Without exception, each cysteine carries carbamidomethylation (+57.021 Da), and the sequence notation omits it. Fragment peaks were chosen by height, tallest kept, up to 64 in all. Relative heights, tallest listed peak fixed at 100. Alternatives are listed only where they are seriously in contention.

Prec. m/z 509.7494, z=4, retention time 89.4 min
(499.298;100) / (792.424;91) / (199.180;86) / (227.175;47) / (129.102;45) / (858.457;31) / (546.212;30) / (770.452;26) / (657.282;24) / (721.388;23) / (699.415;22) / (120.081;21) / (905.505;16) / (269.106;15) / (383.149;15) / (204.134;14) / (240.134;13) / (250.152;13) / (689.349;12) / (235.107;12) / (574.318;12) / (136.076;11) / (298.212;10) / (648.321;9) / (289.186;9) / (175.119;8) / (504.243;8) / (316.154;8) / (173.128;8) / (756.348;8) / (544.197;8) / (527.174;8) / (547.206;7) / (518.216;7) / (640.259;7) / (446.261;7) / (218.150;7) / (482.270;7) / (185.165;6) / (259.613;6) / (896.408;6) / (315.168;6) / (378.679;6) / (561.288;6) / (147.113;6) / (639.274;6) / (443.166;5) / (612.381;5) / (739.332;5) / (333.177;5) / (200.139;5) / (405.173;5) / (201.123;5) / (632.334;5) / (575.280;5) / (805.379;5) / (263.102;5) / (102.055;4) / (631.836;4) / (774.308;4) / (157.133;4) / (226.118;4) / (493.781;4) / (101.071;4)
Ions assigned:
147.113,y1 +K
204.134,y2 +G
333.177,y3 +E
446.261,y4 +L
561.288,y5 +D
648.321,y6 +S
858.457,y8 +PI
493.781,y9 2+ +K
631.836,y11 2+ +FE
689.349,y12 2+ +D
269.106,b2 +MH
383.149,b3 +N
546.212,b4 +Y
129.102,y1-H2O
315.168,y3-H2O
316.154,y3-NH3
518.216,a4
102.055,E immonium
120.081,F immonium
136.076,Y immonium
632.334,y11 2+ M+1
Potential peptides: {"MHNYLDFEKPISDLEGK": 0.99}
Formula: C91H138N22O29S | Calculated monoisotopic mass: 2034.9721 Da | Backbone bonds with an ion: 13 of 16
Likely co-fragmented peptide: QNDADLVASIPQVR (3+, m/z 509.27): y1 175.119, y4 499.298, b5 544.197, y5 612.381, b6 657.282, y6 699.415, b7 756.348, y7 770.452

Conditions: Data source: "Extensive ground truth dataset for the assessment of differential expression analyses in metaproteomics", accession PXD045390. Protease: trypsin. Note that the data were acquired on Orbitrap Exploris 480 with HCD fragmentation.